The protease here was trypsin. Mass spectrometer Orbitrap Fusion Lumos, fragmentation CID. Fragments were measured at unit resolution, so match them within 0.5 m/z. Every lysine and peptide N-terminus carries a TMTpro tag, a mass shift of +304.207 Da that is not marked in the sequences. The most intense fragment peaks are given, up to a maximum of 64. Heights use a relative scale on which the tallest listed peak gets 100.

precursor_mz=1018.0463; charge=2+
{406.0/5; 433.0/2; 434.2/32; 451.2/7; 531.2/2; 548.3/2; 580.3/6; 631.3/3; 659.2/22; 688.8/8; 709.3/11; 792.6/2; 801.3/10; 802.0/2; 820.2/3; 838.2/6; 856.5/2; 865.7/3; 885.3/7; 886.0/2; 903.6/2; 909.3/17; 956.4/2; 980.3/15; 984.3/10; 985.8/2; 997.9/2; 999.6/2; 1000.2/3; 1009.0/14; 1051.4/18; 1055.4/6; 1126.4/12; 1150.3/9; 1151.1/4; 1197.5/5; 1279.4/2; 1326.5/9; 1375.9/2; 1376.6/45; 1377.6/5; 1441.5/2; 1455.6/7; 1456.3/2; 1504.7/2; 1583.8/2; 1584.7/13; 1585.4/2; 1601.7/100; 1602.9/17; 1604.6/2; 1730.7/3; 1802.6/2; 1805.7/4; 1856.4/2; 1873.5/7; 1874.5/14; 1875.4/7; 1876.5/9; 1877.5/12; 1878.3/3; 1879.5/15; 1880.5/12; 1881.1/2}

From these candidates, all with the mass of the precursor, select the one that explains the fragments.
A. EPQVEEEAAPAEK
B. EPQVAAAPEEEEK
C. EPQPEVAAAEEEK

Answer: C
Looking at matched b and y ions, we get 12 for A, 16 for B and 25 for C.

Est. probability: 99%
What each peak is: 451.2 [y1], 580.3 [y2], 709.3 [y3], 838.2 [y4], 909.3 [y5], 980.3 [y6], 1051.4 [y7], 1279.4 [y9], 1376.6 [y10], 688.8 [y10(2+)], 1504.7 [y11], 1601.7 [y12], 801.3 [y12(2+)], 434.2 [b1], 531.2 [b2], 659.2 [b3], 885.3 [b5], 984.3 [b6], 1055.4 [b7], 1126.4 [b8], 1197.5 [b9], 1326.5 [b10], 1455.6 [b11], 820.2 [y4-18], 1583.8 [y12-18], 406.0 [a1], 631.3 [a3], 956.4 [a6], 1584.7 [b12 or y12-17], 1009.0 [precursor-18(2+)], 1377.6 [y10 M+1], 1602.9 [y12 M+1]